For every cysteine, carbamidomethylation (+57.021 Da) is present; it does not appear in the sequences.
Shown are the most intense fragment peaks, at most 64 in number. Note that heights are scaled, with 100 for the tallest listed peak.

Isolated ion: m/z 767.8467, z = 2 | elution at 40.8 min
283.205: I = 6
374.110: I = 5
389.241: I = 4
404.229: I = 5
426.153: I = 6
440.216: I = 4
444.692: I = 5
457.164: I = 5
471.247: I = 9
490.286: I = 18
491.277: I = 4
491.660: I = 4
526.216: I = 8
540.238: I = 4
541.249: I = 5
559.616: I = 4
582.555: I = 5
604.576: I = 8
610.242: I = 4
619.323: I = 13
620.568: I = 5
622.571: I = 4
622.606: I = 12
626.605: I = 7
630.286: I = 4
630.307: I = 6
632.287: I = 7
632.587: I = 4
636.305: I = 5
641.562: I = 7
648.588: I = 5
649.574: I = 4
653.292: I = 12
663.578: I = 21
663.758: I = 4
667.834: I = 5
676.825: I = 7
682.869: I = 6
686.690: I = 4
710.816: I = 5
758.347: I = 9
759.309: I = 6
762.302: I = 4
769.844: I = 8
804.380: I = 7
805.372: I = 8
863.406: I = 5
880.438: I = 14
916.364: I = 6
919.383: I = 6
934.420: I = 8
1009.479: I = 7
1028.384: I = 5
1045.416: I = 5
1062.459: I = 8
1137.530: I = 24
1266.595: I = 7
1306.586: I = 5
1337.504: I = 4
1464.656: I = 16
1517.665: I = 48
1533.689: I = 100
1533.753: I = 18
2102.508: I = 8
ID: DPGQQENFETELK
Match confidence: 99%
Monoisotopic mass: 1533.6947 Da
Mass error: -10.3 ppm
Intensity explained: 21%
Bond coverage: 6 of 12
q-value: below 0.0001
Source protein: ADAM like decysin 1 (ADAMDEC1, A0AAA9SJC3)
Position in protein: 48-60
Species: Bos taurus
Measured neutral mass: 1533.679 Da
Order taken from the database: D1-Q4, N7-F8, E11-K13
Assignments: 389.241 y3, 490.286 y4, 619.323 y5, 880.438 y7, 1009.479 y8, 1137.530 y9, 526.216 b5, 916.364 b8, 1045.416 b9, 863.406 y7-NH3, 653.292 y11-NH3^2+, 1028.384 b9-NH3, 540.238 int(PGQQE)

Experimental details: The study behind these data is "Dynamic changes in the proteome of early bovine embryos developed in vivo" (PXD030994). The biological material was derived from Bos taurus. Conditions of this sample: strain: Holstein (donor dams); material: pooled embryos; setting: developed in vivo; time: 8-12 cell stage. Proteins were cut into peptides with trypsin. The experiment used timsTOF Pro as its mass spectrometer.